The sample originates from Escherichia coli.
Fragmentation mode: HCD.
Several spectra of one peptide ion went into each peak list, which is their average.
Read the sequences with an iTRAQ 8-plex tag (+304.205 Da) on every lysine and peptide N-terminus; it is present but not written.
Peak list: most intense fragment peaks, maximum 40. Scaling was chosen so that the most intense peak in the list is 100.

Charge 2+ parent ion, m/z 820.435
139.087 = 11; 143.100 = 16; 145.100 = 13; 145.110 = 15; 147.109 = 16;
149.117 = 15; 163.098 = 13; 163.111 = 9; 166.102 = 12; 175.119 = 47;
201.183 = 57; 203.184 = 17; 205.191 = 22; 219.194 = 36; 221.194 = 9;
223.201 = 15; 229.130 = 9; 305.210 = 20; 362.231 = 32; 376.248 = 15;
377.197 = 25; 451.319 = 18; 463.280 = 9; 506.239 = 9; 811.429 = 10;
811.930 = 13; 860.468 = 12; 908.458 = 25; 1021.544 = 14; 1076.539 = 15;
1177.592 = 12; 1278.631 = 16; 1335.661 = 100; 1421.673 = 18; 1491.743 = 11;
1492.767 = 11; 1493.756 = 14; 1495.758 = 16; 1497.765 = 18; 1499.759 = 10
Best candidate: GTTSEQIIEMAR
Assignment confidence: 99%
Calculated mass: 1638.8554 Da
Share of listed intensity explained: 35%
Source protein: Amidophosphoribosyltransferase (purF, P0AG16)
Location: 373-384
Annotated peaks: 175.119 [y1]; 229.130 [y2-NH3]; 305.210 [tag ion]; 362.231 [b1]; 377.197 [y3]; 463.280 [b2]; 506.239 [y4]; 811.429 [prec-H2O++]; 811.930 [prec-NH3++]; 860.468 [y7]; 908.458 [b6]; 1021.544 [b7]; 1076.539 [y9]; 1177.592 [y10]; 1278.631 [y11]